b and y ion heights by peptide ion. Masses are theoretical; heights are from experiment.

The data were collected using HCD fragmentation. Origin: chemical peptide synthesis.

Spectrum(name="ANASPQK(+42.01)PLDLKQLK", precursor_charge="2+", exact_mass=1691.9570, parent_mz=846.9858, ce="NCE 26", ions=[
    (147.113, 3.0, "y1"),
    (186.087, 9.0, "b2"),
    (257.124, 11.0, "b3"),
    (260.197, 3.0, "y2"),
    (344.156, 11.0, "b4"),
    (388.255, 5.0, "y3"),
    (516.350, 4.0, "y4"),
    (562.856, 2.0, "y9++"),
    (569.268, 2.0, "b6"),
    (629.434, 11.0, "y5"),
    (675.411, 100.0, "y11++"),
    (718.927, 24.0, "y12++"),
    (739.373, 15.0, "b7"),
    (744.461, 5.0, "y6"),
    (754.446, 9.0, "y13++"),
    (773.933, 1.0, "b14++"),
    (811.467, 4.0, "y14++"),
    (954.598, 51.0, "y8"),
    (1064.537, 2.0, "b10"),
    (1124.704, 15.0, "y9"),
    (1349.815, 42.0, "y11"),
    (1436.847, 2.0, "y12"),
    (1546.859, 2.0, "b14")
])

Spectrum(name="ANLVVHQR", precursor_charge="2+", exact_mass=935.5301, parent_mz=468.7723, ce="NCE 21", ions=[
    (175.119, 6.0, "y1"),
    (186.087, 56.0, "b2"),
    (270.156, 3.0, "y4++"),
    (299.171, 61.0, "b3"),
    (303.178, 16.0, "y2"),
    (319.690, 10.0, "y5++"),
    (376.232, 52.0, "y6++"),
    (398.240, 32.0, "b4"),
    (433.254, 24.0, "y7++"),
    (440.236, 48.0, "y3"),
    (497.308, 8.0, "b5"),
    (539.305, 100.0, "y4"),
    (634.367, 8.0, "b6"),
    (638.373, 67.0, "y5"),
    (751.457, 23.0, "y6"),
    (762.426, 4.0, "b7")
])

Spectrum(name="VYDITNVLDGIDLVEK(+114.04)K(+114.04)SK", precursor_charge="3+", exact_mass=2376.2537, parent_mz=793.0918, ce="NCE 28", ions=[
    (147.113, 3.0, "y1"),
    (234.145, 10.0, "y2"),
    (263.139, 32.0, "b2"),
    (378.166, 82.0, "b3"),
    (473.769, 3.0, "y6++"),
    (476.283, 10.0, "y3"),
    (491.250, 8.0, "b4"),
    (530.311, 3.0, "y7++"),
    (587.825, 4.0, "y8++"),
    (592.298, 6.0, "b5"),
    (672.878, 9.0, "y10++"),
    (706.341, 7.0, "b6"),
    (718.421, 16.0, "y4"),
    (730.391, 13.0, "y11++"),
    (786.933, 51.0, "y12++"),
    (805.409, 9.0, "b7"),
    (836.467, 20.0, "y13++"),
    (847.463, 34.0, "y5"),
    (893.489, 37.0, "y14++"),
    (918.493, 4.0, "b8"),
    (944.013, 100.0, "y15++"),
    (946.532, 19.0, "y6"),
    (1000.555, 37.0, "y16++"),
    (1058.068, 99.0, "y17++"),
    (1139.600, 23.0, "y18++"),
    (1174.643, 31.0, "y8"),
    (1287.727, 4.0, "y9"),
    (1344.748, 22.0, "y10"),
    (1459.775, 23.0, "y11"),
    (1572.859, 17.0, "y12")
])

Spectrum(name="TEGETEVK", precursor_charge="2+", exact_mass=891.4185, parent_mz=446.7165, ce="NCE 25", ions=[
    (147.113, 7.0, "y1"),
    (231.098, 41.0, "b2"),
    (246.181, 7.0, "y2"),
    (288.119, 3.0, "b3"),
    (417.162, 2.0, "b4"),
    (476.271, 6.0, "y4"),
    (605.314, 4.0, "y5"),
    (662.336, 100.0, "y6"),
    (791.378, 13.0, "y7")
])

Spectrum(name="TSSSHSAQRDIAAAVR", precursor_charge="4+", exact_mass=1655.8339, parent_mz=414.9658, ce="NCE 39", ions=[
    (175.119, 48.0, "y1"),
    (189.087, 4.0, "b2"),
    (274.187, 8.0, "y2"),
    (294.125, 5.0, "b6++"),
    (345.224, 13.0, "y3"),
    (353.160, 3.0, "b10+++"),
    (416.262, 24.0, "y4"),
    (432.237, 13.0, "y12+++"),
    (436.259, 3.0, "y8++"),
    (461.248, 6.0, "y13+++"),
    (487.299, 29.0, "y5"),
    (500.288, 5.0, "y9++"),
    (529.237, 3.0, "b10++"),
    (535.807, 26.0, "y10++"),
    (579.323, 100.0, "y11++"),
    (600.383, 17.0, "y6"),
    (621.297, 1.0, "b12++"),
    (647.852, 22.0, "y12++"),
    (691.368, 12.0, "y13++"),
    (715.410, 15.0, "y7"),
    (734.884, 3.0, "y14++")
])

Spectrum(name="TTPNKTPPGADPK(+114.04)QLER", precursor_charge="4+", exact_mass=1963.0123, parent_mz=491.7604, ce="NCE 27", ions=[
    (203.103, 32.0, "b2"),
    (304.162, 6.0, "y2"),
    (417.246, 10.0, "y3"),
    (441.233, 25.0, "y11+++"),
    (442.751, 100.0, "y6++"),
    (483.256, 1.0, "b10++"),
    (500.265, 8.0, "y7++"),
    (542.293, 1.0, "b5"),
    (545.304, 15.0, "y4"),
    (555.629, 2.0, "y14+++"),
    (564.294, 4.0, "y9++"),
    (587.980, 75.0, "y15+++"),
    (612.820, 26.0, "y10++"),
    (643.341, 6.0, "b6"),
    (661.347, 30.0, "y11++"),
    (711.870, 4.0, "y12++"),
    (775.918, 4.0, "y13++"),
    (787.442, 3.0, "y5"),
    (832.939, 3.0, "y14++"),
    (884.495, 20.0, "y6"),
    (999.522, 2.0, "y7"),
    (1224.633, 1.0, "y10")
])

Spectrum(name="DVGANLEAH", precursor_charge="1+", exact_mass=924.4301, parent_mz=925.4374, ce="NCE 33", ions=[
    (156.077, 100.0, "y1"),
    (215.103, 13.0, "b2"),
    (227.114, 81.0, "y2"),
    (272.124, 28.0, "b3"),
    (343.161, 25.0, "b4"),
    (356.156, 40.0, "y3"),
    (457.204, 26.0, "b5"),
    (469.241, 26.0, "y4"),
    (570.288, 39.0, "b6"),
    (583.283, 16.0, "y5"),
    (654.321, 13.0, "y6"),
    (699.331, 17.0, "b7"),
    (711.342, 17.0, "y7"),
    (770.368, 8.0, "b8"),
    (810.410, 8.0, "y8")
])

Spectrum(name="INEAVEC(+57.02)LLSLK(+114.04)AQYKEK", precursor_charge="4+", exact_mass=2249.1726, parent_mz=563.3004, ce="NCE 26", ions=[
    (147.113, 3.0, "y1"),
    (228.134, 14.0, "b2"),
    (276.155, 2.0, "y2"),
    (357.177, 7.0, "b3"),
    (383.708, 1.0, "y6++"),
    (403.559, 2.0, "y9+++"),
    (404.250, 2.0, "y3"),
    (428.214, 12.0, "b4"),
    (441.254, 6.0, "y10+++"),
    (478.949, 2.0, "y11+++"),
    (504.777, 7.0, "y7++"),
    (527.282, 11.0, "b5"),
    (532.292, 9.0, "y12+++"),
    (561.319, 16.0, "y8++"),
    (567.314, 3.0, "y4"),
    (575.306, 5.0, "y13+++"),
    (604.835, 91.0, "y9++"),
    (608.329, 8.0, "y14+++"),
    (632.008, 4.0, "y15+++"),
    (656.325, 10.0, "b6"),
    (661.377, 100.0, "y10++"),
    (675.022, 2.0, "y16+++"),
    (695.372, 3.0, "y5"),
    (702.030, 2.0, "b17+++"),
    (713.037, 6.0, "y17+++"),
    (717.919, 39.0, "y11++"),
    (766.409, 6.0, "y6"),
    (797.935, 35.0, "y12++"),
    (816.356, 15.0, "b7"),
    (862.456, 33.0, "y13++"),
    (911.990, 13.0, "y14++"),
    (929.440, 7.0, "b8"),
    (947.509, 15.0, "y15++"),
    (1008.547, 2.0, "y7"),
    (1012.030, 1.0, "y16++"),
    (1208.663, 1.0, "y9")
])

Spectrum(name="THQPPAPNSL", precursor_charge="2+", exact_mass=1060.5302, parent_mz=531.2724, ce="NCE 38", ions=[
    (110.071, 3.0, "imm. H"),
    (132.102, 15.0, "y1"),
    (219.134, 23.0, "y2"),
    (239.114, 79.0, "b2"),
    (316.661, 1.0, "b6++"),
    (333.177, 4.0, "y3"),
    (365.188, 3.0, "b7++"),
    (367.172, 100.0, "b3"),
    (430.230, 20.0, "y4"),
    (464.225, 6.0, "b4"),
    (501.267, 1.0, "y5"),
    (561.278, 3.0, "b5"),
    (598.320, 1.0, "y6"),
    (632.315, 40.0, "b6"),
    (695.372, 5.0, "y7"),
    (843.411, 4.0, "b8")
])